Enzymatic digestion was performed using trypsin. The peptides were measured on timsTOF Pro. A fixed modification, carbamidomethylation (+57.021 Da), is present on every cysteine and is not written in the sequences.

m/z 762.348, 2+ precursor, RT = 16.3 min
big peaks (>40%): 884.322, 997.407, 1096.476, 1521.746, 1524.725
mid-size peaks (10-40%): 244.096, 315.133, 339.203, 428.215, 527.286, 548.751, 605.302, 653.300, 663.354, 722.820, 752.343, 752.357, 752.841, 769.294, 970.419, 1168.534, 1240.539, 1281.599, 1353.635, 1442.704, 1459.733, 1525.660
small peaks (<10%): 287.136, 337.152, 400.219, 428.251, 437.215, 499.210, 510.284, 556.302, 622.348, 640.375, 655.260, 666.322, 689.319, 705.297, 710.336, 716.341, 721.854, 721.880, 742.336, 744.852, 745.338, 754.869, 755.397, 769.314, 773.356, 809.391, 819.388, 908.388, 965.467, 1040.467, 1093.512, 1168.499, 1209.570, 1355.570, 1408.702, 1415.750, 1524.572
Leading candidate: DAGALVIDNGSGM(+15.99)CK [firm]
Chemical formula: C60H102N18O24S2 | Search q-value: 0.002 | Measured neutral mass: 1522.681 Da | Peptide ends: one end was not made by the enzyme
Explained peaks: 244.096 = b3; 287.136 = a4; 315.133 = b4; 400.219 = a5; 428.215 = b5; 499.210 = y9++; 527.286 = b6; 548.751 = y10++; 622.348 = b7-H2O; 640.375 = b7; 655.260 = y6; 755.397 = b8; 769.294 = y7; 884.322 = y8; 997.407 = y9; 1096.476 = y10; 1209.570 = y11